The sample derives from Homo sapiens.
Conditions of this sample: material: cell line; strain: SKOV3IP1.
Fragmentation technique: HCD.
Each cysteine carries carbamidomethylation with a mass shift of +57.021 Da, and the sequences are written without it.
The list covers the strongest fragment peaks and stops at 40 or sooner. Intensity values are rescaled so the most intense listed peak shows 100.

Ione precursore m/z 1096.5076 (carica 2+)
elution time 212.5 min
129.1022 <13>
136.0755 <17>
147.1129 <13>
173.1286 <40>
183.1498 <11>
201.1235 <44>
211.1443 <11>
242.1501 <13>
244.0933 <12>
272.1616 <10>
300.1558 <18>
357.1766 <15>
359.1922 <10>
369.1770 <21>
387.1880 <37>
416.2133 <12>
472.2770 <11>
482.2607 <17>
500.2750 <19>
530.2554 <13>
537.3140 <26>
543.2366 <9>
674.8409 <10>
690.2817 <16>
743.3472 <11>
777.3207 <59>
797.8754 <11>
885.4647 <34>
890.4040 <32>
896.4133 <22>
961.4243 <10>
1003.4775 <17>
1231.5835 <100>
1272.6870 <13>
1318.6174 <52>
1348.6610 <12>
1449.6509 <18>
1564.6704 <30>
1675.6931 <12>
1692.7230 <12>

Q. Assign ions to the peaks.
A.
y1	147.1129
y3	359.1922
y4	416.2133
y5	530.2554
y6	690.2817
y7	777.3207
y8	890.4040
y9	1003.4775
y11	1231.5835
y12	1318.6174
y13	1449.6509
y14	1564.6704
y15	1692.7230
b2	201.1235
b3	272.1616
b4	387.1880
b5	500.2750
b7	743.3472
b9	961.4243
y1-H2O	129.1022
y15-NH3	1675.6931
b4-H2O	369.1770
b5-H2O	482.2607
a2	173.1286
a5	472.2770
LQ internal	242.1501
QD internal	244.0933
LAD internal	300.1558
DLQ internal	357.1766

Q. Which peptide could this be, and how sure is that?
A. SLADLQDMSPMLLSCNGPDK, probability 99%

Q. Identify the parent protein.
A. Protein-arginine deiminase type-1 (PADI1, Q9ULC6), residues 173 to 192.

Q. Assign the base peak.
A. Ion: y11. m/z: 1231.5835. Corresponds to the last 11 residues (PMLLSCNGPDK), charge 1+.

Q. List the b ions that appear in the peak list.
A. b2, b3, b4, b5, b7 and b9.